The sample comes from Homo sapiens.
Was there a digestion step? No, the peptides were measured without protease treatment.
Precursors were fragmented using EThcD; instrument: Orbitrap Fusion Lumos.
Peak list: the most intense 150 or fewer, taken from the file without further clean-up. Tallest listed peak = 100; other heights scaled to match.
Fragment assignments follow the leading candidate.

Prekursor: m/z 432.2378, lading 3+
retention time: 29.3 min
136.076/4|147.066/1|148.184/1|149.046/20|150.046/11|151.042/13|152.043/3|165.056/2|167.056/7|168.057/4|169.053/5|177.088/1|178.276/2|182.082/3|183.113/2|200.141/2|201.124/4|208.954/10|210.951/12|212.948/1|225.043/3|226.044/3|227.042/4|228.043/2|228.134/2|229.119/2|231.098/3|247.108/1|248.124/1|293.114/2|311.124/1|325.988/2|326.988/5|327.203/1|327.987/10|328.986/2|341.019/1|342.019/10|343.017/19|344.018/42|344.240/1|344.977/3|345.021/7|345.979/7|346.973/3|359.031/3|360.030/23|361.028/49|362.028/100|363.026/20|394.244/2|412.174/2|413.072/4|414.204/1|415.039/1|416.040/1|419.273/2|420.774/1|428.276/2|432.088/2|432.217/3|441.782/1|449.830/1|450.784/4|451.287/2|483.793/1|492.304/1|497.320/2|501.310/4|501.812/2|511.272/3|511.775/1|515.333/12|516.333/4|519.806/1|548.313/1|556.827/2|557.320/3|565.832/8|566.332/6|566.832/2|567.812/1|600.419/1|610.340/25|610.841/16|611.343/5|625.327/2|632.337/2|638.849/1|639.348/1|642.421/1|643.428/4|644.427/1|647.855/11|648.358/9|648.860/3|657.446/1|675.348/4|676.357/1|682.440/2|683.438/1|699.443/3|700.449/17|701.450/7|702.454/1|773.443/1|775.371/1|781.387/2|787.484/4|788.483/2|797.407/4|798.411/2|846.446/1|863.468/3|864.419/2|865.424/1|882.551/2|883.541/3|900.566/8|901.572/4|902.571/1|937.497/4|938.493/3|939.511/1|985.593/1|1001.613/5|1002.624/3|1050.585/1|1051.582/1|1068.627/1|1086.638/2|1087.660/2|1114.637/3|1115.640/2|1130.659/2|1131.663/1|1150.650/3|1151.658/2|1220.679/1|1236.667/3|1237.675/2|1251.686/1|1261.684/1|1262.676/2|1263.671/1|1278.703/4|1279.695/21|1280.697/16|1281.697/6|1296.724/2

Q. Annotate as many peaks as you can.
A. Imm-Y (136.076), y1 (182.082), a2 (201.124), b2 (229.119), y2-H2O (293.114), y2 (311.124), c7^2+ (394.244), y3 (412.174), c8^2+ (450.784), c8^2+ M+1 (451.287), b9-H2O^2+ (483.793), c9^2+ (501.310), c9^2+ M+1 (501.812), c4 (515.333), c4 M+1 (516.333), b10-H2O^2+ (548.313), b10^2+ (557.320), c10^2+ (565.832), c10^2+ M+1 (566.332), c10^2+ M+2 (566.832), c5-H (642.421), p^2+ (647.855), p^2+ M+1 (648.358), p^2+ M+2 (648.860), c6-H (699.443), c6 (700.449), c6 M+1 (701.450), c6 M+2 (702.454), z7 (781.387), c7 (787.484), c7 M+1 (788.483), y7 (797.407), y7 M+1 (798.411), b8 (883.541), c8 (900.566), c8 M+1 (901.572), c8 M+2 (902.571), z8 (937.497), z8+H (938.493), c9 (1001.613), c9 M+1 (1002.624), z9+H (1051.582), c10 (1130.659), c10 M+1 (1131.663), z10+H (1150.650), z10+H M+1 (1151.658)

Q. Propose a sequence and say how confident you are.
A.
  EVIRKGSITEY [secure]

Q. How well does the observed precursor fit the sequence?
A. The error is -1.0 ppm relative to the theoretical m/z of 432.2382.

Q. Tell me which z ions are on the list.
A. z7 and z8.

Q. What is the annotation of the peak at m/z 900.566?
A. The identity of the m/z 900.566 peak is c8: the first 8 residues (EVIRKGSI), charge 1+.

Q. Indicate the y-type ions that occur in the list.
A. y1, y2, y3 and y7.